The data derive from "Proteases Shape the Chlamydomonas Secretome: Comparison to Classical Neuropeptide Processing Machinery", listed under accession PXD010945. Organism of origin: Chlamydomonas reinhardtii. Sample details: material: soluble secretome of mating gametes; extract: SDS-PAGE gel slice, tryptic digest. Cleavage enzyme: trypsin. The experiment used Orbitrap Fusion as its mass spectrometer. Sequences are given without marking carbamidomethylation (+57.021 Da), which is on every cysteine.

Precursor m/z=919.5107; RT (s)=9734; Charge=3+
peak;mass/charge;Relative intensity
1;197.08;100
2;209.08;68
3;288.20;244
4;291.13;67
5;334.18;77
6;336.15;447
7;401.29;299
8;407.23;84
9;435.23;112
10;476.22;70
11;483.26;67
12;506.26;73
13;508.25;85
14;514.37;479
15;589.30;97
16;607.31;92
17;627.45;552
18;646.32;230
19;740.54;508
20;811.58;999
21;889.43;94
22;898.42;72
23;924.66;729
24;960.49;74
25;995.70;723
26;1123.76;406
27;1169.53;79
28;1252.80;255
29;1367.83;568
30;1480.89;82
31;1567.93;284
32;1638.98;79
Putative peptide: TAYVATGPGAASAASLDEQALALLLLLR, high
Modifications: none
Calculated monoisotopic mass: 2755.5120 Da
Intensity explained: 93%
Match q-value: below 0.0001
Measured neutral mass: 2755.510 Da
Ions assigned: {"y2": 288.20, "int(AYV)": 334.18, "b3": 336.15, "y3": 401.29, "a4": 407.23, "b4": 435.23, "b5": 506.26, "y4": 514.37, "b6-H2O": 589.30, "b6": 607.31, "y5": 627.45, "b7-H2O": 646.32, "y6": 740.54, "y7": 811.58, "b10": 889.43, "y8": 924.66, "b11": 960.49, "y9": 995.70, "y10": 1123.76, "y11": 1252.80, "y12": 1367.83, "y13": 1480.89, "y14": 1567.93, "y15": 1638.98}